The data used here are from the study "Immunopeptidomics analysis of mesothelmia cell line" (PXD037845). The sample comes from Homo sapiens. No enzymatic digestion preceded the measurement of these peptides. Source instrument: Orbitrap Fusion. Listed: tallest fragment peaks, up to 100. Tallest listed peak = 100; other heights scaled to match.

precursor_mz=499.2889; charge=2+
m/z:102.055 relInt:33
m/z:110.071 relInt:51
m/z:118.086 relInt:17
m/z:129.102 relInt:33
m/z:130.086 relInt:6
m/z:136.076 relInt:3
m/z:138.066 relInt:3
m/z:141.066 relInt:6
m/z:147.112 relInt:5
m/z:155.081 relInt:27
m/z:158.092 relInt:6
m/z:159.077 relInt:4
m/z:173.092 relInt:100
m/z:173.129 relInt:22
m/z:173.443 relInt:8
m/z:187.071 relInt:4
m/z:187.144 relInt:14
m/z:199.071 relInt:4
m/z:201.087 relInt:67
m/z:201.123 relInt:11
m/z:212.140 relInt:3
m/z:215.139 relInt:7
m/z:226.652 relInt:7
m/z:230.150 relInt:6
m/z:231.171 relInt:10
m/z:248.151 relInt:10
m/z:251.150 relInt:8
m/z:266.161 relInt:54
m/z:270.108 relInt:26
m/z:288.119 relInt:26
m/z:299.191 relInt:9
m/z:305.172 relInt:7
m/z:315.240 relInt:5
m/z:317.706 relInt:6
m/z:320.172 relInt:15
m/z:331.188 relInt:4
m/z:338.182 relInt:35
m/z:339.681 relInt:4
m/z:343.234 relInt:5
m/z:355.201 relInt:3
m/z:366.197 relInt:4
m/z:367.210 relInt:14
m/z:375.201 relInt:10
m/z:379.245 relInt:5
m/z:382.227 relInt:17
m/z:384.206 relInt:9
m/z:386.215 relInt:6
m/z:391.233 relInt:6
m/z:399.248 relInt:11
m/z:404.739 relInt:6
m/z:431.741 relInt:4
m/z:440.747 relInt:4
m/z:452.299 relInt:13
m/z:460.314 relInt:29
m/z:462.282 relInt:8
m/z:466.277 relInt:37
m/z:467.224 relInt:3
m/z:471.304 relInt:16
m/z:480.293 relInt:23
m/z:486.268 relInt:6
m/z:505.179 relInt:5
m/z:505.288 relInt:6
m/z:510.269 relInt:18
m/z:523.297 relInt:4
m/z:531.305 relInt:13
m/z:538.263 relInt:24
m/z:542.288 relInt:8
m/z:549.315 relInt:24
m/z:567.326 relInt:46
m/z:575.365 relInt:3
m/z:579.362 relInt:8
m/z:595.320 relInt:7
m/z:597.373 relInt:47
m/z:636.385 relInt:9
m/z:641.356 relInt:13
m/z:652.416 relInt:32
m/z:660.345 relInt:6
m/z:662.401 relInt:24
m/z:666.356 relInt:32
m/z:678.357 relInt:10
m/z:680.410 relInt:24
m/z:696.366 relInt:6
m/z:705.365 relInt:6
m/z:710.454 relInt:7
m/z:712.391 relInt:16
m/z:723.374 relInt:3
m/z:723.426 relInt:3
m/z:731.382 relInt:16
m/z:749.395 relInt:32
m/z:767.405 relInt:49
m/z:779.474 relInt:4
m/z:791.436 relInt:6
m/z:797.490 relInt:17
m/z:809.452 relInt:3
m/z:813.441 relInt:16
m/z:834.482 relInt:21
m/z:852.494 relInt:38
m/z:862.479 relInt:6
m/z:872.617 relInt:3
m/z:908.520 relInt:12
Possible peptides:
* AESLHKTIV - 0.99
PTMs: none | Calculated monoisotopic mass: 996.5604 Da | Precursor mass error: +2.9 ppm | Share of listed intensity explained: 52% | Backbone bonds with an ion: 7 of 8 | Order taken from the database: A1-E2
Fragment assignments: imm. E at 102.055, imm. H at 110.071, y1+ at 118.086, a2+ at 173.092, b2+ at 201.087, y2+ at 231.171, b3-H2O+ at 270.108, b3+ at 288.119, y5++ at 299.191, internal SLH-H2O at 320.172, internal SLH at 338.182, internal KTI at 343.234, internal HKT at 367.210, b7-H2O++ at 375.201, internal LHK at 379.245, b7++ at 384.206, y7++ at 399.248, b8-H2O++ at 431.741, b8++ at 440.747, y4+ at 460.314, internal SLHK at 466.277, internal ESLH at 467.224, internal LHKT at 480.293, a5+ at 510.269, b5+ at 538.263, y5-H2O+ at 579.362, y5+ at 597.373, b6+ at 666.356, y6+ at 710.454, b7-H2O+ at 749.395, b7+ at 767.405, y7-H2O+ at 779.474, y7+ at 797.490, b8-H2O+ at 862.479, y8-H2O+ at 908.520